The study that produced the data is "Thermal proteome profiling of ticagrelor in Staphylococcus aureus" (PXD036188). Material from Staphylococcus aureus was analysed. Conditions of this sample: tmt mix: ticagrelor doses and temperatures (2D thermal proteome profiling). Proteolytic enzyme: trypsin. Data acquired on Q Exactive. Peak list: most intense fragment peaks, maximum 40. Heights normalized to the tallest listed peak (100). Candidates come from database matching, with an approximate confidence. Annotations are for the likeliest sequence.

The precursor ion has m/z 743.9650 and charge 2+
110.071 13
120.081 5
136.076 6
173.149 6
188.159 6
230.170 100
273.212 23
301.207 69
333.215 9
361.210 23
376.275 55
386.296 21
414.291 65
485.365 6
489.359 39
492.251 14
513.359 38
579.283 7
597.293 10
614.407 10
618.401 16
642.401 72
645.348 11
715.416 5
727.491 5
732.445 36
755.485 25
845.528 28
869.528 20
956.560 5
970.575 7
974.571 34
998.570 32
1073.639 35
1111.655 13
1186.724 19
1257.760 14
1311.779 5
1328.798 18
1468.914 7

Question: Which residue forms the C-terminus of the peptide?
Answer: K, lysine.

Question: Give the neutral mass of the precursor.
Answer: That works out to 1485.915 Da: (m/z − 1.00728) × 2.

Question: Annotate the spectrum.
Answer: 376.28 y1+, 489.36 y2+, 618.40 y3+, 732.45 y4+, 845.53 y5+, 974.57 y6+, 1073.64 y7+, 1186.72 y8+, 301.21 b1+, 414.29 b2+, 513.36 b3+, 642.40 b4+, 755.49 b5+, 869.53 b6+, 998.57 b7+, 1111.66 b8+, 715.42 y4-NH3+, 956.56 y6-H2O+, 273.21 a1+, 386.30 a2+, 485.37 a3+, 614.41 a4+, 727.49 a5+, 970.58 a7+, 230.17 tag ion

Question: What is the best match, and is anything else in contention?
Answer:
  [TMT6plex]-AIVEINELK[TMT6plex] 0.99